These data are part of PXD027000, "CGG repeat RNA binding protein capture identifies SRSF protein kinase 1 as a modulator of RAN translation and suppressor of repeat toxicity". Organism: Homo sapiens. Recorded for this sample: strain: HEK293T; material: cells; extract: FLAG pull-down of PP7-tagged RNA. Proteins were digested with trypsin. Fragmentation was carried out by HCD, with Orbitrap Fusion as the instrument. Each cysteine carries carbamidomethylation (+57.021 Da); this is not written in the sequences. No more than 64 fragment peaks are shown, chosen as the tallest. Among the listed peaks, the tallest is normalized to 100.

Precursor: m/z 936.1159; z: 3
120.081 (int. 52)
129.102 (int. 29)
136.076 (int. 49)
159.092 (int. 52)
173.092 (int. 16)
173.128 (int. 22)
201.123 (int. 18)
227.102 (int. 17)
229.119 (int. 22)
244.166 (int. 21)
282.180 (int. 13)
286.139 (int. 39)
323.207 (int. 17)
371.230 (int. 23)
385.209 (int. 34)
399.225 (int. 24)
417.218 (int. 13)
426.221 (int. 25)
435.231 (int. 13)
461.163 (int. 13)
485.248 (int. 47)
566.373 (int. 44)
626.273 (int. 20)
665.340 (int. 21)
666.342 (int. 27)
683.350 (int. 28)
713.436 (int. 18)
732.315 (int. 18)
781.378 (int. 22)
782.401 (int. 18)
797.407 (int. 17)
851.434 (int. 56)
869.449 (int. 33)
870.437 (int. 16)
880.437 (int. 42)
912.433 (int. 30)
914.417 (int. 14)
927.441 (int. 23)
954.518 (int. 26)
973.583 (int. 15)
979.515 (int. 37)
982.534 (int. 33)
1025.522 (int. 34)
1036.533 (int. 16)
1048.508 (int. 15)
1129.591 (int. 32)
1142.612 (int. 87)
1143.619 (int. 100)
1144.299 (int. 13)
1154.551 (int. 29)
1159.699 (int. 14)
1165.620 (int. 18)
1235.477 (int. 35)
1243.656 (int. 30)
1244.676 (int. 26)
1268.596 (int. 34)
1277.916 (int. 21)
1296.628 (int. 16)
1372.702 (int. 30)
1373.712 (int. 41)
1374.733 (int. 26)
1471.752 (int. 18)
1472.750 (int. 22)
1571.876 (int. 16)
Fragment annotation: 666.34 [y5] | 781.38 [y6] | 880.44 [y7] | 979.52 [y8] | 797.41 [b7] | 912.43 [b8] | 1025.52 [b9] | 1154.55 [b10] | 1268.60 [b11] | 914.42 [b15 2+] | 665.34 [b6-NH3] | 461.16 [int(CNW)] | 159.09 [Imm-W]
Best candidate: SR[Label:13C(6)15N(4)]LEVSDDLENVCNWVVDTCLHK[Label:13C(6)15N(2)]
Confidence in the match: 0.90
Mods: a heavy SILAC label on R2 and a heavy SILAC label on K23; Chemical formula: C105[13C]12H186N28[15N]6O41S2; Monoisotopic mass: 2805.3181 Da; Bond coverage: 9 of 22; Organism: Homo sapiens; Measured neutral mass: 2805.326 Da